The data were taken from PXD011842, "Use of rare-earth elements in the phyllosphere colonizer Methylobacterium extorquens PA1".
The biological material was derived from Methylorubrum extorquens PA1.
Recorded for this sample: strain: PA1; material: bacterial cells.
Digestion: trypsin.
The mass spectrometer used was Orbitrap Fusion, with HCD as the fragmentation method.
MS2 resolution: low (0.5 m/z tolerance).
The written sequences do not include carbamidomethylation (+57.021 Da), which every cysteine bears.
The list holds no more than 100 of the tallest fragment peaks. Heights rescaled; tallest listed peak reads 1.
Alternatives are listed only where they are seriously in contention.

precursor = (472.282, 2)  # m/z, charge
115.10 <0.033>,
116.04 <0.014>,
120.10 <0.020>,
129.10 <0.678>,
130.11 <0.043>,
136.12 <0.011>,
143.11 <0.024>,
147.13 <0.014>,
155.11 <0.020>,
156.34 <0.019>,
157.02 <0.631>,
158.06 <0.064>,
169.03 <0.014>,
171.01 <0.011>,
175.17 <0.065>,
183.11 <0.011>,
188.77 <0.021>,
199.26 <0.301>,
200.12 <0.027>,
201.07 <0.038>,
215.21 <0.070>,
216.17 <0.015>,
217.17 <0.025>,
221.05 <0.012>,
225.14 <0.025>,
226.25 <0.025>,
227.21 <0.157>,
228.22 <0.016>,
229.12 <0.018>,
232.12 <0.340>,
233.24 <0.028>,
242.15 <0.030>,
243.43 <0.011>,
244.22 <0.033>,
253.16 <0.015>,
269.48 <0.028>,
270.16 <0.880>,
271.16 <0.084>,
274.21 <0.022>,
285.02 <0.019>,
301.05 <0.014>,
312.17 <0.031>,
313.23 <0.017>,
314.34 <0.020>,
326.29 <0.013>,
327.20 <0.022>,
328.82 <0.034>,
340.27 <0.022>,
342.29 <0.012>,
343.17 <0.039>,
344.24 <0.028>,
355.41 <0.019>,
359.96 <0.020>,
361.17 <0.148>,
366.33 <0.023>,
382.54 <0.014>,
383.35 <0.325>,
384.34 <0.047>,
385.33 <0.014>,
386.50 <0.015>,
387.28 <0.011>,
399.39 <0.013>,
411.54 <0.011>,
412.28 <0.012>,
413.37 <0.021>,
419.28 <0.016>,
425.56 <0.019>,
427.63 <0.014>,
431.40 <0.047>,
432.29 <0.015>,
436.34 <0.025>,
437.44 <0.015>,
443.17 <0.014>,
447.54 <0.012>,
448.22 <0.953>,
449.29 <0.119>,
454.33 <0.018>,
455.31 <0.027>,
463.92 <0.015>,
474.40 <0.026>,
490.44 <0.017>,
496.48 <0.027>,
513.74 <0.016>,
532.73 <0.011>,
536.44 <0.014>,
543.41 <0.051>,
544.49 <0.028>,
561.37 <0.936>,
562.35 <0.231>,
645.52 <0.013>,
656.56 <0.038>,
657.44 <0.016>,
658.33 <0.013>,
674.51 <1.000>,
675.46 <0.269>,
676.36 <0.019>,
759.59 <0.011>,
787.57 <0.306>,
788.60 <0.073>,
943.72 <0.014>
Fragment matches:
* 129.10 = a1
* 157.02 = b1
* 175.17 = y1
* 215.21 = y2-NH3
* 232.12 = y2
* 242.15 = a2
* 270.16 = b2
* 343.17 = y3-H2O
* 361.17 = y3
* 383.35 = b3
* 384.34 = b3+i
* 448.22 = y4
* 449.29 = y4+i
* 496.48 = b4
* 561.37 = y5
* 562.35 = y5+i
* 674.51 = y6
* 675.46 = y6+i
* 787.57 = y7
* 788.60 = y7+i
Assignment: (+43.01)-IILLSEGR
Confidence: 85%
Could also be: none of these [15%]
Modifications: carbamylation on the N-terminus | Formula: C41H74N12O13 | Theoretical neutral mass: 942.5498 Da | Backbone bonds with an ion: 7 of 7 | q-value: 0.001 | Order taken from the database: none